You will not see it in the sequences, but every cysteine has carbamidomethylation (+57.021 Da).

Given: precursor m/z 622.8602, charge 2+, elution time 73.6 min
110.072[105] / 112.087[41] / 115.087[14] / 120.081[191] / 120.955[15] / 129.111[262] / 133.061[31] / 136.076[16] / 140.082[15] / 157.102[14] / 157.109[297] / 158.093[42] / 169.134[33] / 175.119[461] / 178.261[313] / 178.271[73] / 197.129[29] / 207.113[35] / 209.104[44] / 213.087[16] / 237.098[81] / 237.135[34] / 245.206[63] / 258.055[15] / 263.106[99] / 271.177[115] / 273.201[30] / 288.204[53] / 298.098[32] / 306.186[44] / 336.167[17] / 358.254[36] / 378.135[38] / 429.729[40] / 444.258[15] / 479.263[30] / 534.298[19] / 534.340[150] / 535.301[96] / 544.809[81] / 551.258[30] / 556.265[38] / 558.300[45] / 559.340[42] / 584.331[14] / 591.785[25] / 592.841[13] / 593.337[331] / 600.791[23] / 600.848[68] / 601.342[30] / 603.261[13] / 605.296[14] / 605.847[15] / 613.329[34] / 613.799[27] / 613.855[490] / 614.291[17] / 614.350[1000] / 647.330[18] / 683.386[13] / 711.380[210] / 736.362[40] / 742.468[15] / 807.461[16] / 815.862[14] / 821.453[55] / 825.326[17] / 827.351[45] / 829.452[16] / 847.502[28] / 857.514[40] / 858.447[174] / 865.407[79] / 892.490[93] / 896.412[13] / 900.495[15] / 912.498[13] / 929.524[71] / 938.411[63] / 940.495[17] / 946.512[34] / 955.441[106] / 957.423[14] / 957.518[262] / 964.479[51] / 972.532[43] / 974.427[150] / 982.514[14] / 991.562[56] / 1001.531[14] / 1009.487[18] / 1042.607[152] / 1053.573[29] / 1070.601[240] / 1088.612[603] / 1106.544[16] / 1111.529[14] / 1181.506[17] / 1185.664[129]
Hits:
1. RPVAGTEFVIR	99%
Formula: C56H93N17O15
Precursor mass error: +1.7 ppm
Explained intensity: 60%
Species: Rhizobium etli
Explained peaks:
  175.119 y1
  288.204 y2
  534.340 y4
  821.453 y7
  892.490 y8
  991.562 y9
  1088.612 y10
  544.809 y10++
  711.380 b7
  858.447 b8
  429.729 b8++
  957.518 b9
  479.263 b9++
  1070.601 b10
  157.109 y1-H2O
  158.093 y1-NH3
  271.177 y2-NH3
  237.135 b2-NH3
  940.495 b9-NH3
  1053.573 b10-NH3
  683.386 a7
  929.524 a9
  1042.607 a10
  613.855 precursor-H2O++
  614.350 precursor-NH3++
  169.134 PV-CO internal
  197.129 PV internal
  112.087 immonium R-NH3
  120.081 immonium F

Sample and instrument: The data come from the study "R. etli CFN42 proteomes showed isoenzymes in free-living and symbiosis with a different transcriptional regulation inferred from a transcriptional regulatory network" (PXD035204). Sample from Rhizobium etli CFN 42. Comparative proteomics of Rhizobium etli CFN42 grown free-living for 6 h in ammonium-succinate minimal medium versus bacteroids isolated from Phaseolus vulgaris nodules at 18 days post-inoculation. Protein profiles were used to identify condition-specific isoenzymes and to infer transcriptional regulatory networks for each state. The sample: strain: CFN42; material: free-living cells; setting: free-living culture; time: 6 h growth; medium: minimal medium with ammonium chloride and succinate. Cleavage enzyme: trypsin. Mass spectrometer: LTQ. Fragmentation method: HCD.